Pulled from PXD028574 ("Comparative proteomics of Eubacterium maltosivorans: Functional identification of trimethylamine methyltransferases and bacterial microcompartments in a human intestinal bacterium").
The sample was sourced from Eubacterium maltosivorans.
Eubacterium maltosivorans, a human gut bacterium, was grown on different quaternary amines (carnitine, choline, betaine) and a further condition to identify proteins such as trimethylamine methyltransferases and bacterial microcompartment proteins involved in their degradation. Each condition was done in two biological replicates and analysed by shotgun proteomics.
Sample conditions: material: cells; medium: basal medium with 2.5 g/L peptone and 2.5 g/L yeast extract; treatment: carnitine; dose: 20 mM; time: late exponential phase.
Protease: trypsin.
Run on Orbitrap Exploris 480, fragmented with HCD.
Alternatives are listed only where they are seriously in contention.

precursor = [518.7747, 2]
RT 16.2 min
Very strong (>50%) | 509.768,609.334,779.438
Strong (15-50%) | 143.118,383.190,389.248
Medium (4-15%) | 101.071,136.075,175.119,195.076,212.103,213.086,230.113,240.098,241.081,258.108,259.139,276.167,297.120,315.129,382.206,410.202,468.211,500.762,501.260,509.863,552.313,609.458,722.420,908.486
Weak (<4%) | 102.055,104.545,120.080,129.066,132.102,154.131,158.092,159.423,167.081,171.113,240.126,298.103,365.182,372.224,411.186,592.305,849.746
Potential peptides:
#1 QEGIGYITR 99%
Modifications: none
Molecular formula: C45H73N13O15
Matched intensity: 82%
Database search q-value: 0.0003
Protein match: 3-methyl-2-oxobutanoate dehydrogenase subunit VorB (CPZ25_019420, A0A4P9CEP2)
Location: 86-94
Organism: Eubacterium maltosivorans
Order taken from the database: none
Assignments:
a1: 101.071
imm(E): 102.055
imm(Y): 136.075
int. GI-CO: 143.118
y1-NH3: 158.092
int. GI: 171.113
y1: 175.119
a2: 230.113
b2-H2O: 240.098
b2-NH3: 241.081
b2: 258.108
y2-NH3: 259.139
y2: 276.167
b3-H2O: 297.120
b3-NH3: 298.103
b3: 315.129
y3-NH3: 372.224
y3: 389.248
b4-H2O: 410.202
b4-NH3: 411.186
b5-NH3: 468.211
p-H2O++: 509.768
y4: 552.313
y5-NH3: 592.305
y5: 609.334
y6: 722.420
y7: 779.438
y8: 908.486